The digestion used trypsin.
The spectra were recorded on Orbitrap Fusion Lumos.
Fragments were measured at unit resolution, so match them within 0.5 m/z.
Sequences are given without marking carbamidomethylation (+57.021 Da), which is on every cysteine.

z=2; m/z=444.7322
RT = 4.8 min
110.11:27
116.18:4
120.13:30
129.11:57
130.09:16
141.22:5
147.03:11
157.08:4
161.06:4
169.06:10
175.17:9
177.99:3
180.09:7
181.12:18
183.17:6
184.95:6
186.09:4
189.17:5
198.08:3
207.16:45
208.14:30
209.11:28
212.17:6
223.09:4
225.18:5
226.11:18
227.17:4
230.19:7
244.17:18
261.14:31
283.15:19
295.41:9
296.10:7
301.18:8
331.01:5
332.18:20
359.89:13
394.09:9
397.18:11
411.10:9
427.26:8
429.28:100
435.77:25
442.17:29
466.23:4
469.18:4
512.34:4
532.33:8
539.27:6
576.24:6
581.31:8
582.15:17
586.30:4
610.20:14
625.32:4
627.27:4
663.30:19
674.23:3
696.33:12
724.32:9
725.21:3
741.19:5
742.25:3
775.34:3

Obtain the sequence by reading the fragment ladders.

Since the precursor at m/z 444.7322 has charge 2+, its neutral mass is 887.450 Da.

y series, read from the C-terminus, starting from water plus a proton (19.018):
y1 147.03: +128.01 = K/Q
y2 261.14: +114.11 = N
y3 332.18: +71.04 = A
y4 429.28: +97.10 = P
y5 576.24: +146.96 = F
y6 663.30: +87.06 = S
Gap between the last y ion and the whole peptide (MH+): 225.16 = a gap consistent with K/Q + P

Together the steps give <gap 225.16>SFPAN(K/Q), with each open stretch written as its mass.

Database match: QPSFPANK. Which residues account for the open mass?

225.16 Da is QP, whose residues add up to 225.111.
The whole peptide comes to 887.450 Da, against 887.450 measured.

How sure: 99%
Annotation:
120.13,immonium F
129.11,y1-H2O
147.03,y1
198.08,a2
226.11,b2
244.17,y2-NH3
261.14,y2
296.10,b3-NH3
332.18,y3
429.28,y4
435.77,parent-H2O++
442.17,b4-H2O
539.27,b5-H2O
576.24,y5
610.20,b6-H2O
663.30,y6
724.32,b7-H2O